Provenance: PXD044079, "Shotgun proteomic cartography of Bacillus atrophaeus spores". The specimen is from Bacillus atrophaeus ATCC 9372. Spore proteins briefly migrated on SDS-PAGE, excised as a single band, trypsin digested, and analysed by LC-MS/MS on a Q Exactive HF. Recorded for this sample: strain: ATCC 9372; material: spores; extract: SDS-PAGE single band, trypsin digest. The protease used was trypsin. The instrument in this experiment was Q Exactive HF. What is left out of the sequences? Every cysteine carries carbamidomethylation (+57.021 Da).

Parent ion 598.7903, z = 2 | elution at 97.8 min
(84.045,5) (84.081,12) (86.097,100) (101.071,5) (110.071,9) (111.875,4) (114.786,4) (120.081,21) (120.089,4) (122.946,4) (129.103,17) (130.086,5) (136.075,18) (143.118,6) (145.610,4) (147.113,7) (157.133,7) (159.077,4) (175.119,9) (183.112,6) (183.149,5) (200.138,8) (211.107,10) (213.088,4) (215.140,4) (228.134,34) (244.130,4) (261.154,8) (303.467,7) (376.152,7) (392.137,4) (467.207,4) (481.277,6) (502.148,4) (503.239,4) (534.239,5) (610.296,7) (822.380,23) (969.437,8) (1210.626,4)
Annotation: {"y1 +K": 147.113, "y2 +N": 261.154, "y4 +YW": 610.296, "y6 +PD": 822.380, "y7 +F": 969.437, "b2 +IN": 228.134, "y1-H2O": 129.103, "y1-NH3": 130.086, "y2-NH3": 244.130, "b2-NH3": 211.107, "a2": 200.138, "int PD": 213.088, "int PDY": 376.152, "K-NH3 immonium": 84.081, "L/I immonium": 86.097, "F immonium": 120.081, "Y immonium": 136.075}
Call: INFPDYWNK
Match confidence: almost certain, 99%
Monoisotopic mass: 1195.5662 Da
Precursor error: -0.1 ppm
Share of listed intensity explained: 71%
Backbone bonds with an ion: 5 of 8
Protein: Lipoprotein component of the germination receptor B (BATR1942_15795, A0ABM5M1Q7)
Location: 336-344
Protein's organism: Bacillus atrophaeus
Precursor neutral mass: 1195.566 Da